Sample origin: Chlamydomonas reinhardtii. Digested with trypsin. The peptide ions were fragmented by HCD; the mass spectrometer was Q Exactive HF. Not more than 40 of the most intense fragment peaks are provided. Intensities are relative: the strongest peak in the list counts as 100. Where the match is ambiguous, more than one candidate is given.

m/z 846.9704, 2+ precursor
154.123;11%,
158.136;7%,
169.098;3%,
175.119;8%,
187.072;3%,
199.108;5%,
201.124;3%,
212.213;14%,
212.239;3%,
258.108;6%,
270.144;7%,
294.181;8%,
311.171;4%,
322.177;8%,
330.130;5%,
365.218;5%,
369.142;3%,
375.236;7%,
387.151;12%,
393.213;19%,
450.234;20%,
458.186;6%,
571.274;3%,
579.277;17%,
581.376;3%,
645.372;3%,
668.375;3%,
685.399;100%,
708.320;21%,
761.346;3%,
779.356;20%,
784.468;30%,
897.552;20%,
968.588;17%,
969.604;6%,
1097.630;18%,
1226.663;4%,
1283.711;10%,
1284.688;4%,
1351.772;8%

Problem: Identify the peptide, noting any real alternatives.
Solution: QPIAGEEALVPNVSLR (very high)

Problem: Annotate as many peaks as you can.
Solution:
  175.119 y1
  375.236 y3
  685.399 y6
  784.468 y7
  897.552 y8
  968.588 y9
  1097.630 y10
  1226.663 y11
  668.375 y6-NH3
  322.177 b3-NH3
  393.213 b4-NH3
  450.234 b5-NH3
  579.277 b6-NH3
  708.320 b7-NH3
  779.356 b8-NH3
  187.072 int GE
  201.124 int SL
  258.108 int AGE
  311.171 int VPN
  330.130 int EEA
  387.151 int AGEE